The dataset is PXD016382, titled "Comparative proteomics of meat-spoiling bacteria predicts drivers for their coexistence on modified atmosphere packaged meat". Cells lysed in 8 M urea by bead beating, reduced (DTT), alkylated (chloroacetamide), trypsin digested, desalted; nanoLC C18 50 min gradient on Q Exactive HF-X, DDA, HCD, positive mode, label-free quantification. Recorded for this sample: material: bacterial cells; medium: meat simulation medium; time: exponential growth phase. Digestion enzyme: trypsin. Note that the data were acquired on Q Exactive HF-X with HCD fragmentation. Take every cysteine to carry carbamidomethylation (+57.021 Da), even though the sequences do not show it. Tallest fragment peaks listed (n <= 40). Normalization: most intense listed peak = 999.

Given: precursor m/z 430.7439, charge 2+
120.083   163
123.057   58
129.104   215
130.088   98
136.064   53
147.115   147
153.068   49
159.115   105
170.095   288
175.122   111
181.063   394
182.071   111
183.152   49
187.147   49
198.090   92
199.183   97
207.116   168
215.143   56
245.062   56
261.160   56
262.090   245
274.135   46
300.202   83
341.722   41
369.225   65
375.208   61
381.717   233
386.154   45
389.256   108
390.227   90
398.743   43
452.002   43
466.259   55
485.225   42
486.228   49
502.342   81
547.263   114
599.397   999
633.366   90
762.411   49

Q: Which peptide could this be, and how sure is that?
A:
1) NM[Oxidation]PITIR	good

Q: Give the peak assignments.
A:
y5 599.397
b2 262.090
y1 175.122
y3 389.256
b2-64 198.090
y5^2 300.202
y4 502.342
b2-17 245.062
precursor-64^2 398.743

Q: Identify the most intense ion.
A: m/z 599.397 represents y5, namely the last 5 residues (PITIR), charge 1+.

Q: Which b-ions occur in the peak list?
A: b2.

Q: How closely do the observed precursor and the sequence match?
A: Theoretical m/z = 430.7366, thus error = +17.0 ppm.

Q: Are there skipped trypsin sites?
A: The peptide contains none.